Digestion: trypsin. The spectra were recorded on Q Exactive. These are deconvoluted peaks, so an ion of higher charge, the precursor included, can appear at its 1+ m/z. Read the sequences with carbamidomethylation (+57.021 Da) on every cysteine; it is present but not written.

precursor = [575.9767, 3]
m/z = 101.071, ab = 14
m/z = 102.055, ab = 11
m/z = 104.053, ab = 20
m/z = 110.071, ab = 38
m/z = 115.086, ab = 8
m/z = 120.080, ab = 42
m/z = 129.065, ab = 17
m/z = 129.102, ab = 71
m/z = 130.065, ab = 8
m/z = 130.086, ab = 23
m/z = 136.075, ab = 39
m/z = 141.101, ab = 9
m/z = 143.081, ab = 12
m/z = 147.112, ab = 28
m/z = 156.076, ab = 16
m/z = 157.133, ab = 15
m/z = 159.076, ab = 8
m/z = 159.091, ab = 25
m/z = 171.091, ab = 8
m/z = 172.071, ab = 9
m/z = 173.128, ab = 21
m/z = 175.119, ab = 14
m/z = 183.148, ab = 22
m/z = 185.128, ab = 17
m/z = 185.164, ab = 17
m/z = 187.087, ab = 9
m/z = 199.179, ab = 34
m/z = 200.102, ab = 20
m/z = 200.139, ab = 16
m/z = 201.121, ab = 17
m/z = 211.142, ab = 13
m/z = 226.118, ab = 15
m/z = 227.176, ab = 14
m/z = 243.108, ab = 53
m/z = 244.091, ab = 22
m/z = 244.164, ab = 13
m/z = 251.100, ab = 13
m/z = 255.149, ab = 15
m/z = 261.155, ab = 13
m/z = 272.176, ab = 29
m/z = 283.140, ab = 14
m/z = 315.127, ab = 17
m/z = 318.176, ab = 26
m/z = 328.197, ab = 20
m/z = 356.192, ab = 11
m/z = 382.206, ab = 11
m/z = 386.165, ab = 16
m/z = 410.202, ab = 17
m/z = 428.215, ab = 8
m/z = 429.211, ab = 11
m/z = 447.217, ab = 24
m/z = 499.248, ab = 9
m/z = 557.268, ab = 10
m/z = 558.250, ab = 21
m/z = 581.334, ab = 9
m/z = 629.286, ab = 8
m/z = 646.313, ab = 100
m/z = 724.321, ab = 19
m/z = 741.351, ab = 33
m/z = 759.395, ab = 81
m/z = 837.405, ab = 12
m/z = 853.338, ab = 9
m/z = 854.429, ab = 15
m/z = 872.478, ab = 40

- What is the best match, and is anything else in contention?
  1) AGNIAADGAIIIAQEGNK 0.99

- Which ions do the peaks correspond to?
  101.071 = a2, 102.055 = imm. E, 115.086 = AA-CO internal, 129.065 = b2, 129.102 = y1-H2O, 130.086 = y1-NH3, 143.081 = AA internal, 147.112 = y1, 157.133 = IA-CO internal, 172.071 = GN internal, 185.128 = IA internal, 199.179 = II-CO internal, 200.102 = AQ internal, 227.176 = II internal, 243.108 = b3, 244.091 = ADG internal, 261.155 = y2, 315.127 = QEG internal, 318.176 = y3, 328.197 = a4, 356.192 = b4, 386.165 = AQEG internal, 410.202 = b5-NH3, 429.211 = y4-H2O, 447.217 = y4, 557.268 = y5-H2O, 558.250 = y5-NH3, 629.286 = y6-NH3, 646.313 = y6, 724.321 = b9-NH3, 741.351 = b9, 759.395 = y7, 837.405 = b10-NH3, 854.429 = b10, 872.478 = y8

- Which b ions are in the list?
  b2, b3, b4, b9 and b10.

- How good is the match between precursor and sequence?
  The error is +1.5 ppm, given a calculated m/z of 575.9758.

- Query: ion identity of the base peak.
  mz=646.313; ion=y6; description=the last 6 residues (AQEGNK), charge 1+

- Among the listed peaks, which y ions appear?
  y1, y2, y3, y4, y6, y7 and y8.